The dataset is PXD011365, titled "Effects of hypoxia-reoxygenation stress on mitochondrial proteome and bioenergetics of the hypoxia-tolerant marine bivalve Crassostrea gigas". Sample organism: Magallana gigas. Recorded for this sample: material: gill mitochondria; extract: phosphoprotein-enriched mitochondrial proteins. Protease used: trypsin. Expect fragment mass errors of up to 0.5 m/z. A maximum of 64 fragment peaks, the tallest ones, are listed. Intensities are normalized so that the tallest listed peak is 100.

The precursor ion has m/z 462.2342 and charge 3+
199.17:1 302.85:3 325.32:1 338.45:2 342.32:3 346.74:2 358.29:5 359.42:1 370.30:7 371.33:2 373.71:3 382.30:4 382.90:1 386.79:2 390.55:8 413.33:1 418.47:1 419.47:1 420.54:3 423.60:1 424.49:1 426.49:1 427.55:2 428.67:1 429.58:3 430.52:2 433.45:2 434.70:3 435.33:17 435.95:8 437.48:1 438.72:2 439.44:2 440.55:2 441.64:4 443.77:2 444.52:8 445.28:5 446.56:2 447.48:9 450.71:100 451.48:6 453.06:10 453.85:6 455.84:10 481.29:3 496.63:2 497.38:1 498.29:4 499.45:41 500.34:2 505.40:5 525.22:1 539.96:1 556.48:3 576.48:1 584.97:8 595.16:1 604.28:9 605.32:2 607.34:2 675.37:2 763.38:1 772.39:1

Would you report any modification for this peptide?
Affirmative: oxidation on M9.

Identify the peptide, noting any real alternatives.
1. ESGNKPPAM(ox)VPNK, 99%

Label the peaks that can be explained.
mz,ion
499.45,y9++
435.33,y8++
455.84,b9-H2O++
604.28,y5
584.97,y11++
358.29,y3
498.29,b5-H2O
556.48,y10++
302.85,y5++
605.32,y5 isotope
338.45,y6++
359.42,y3 isotope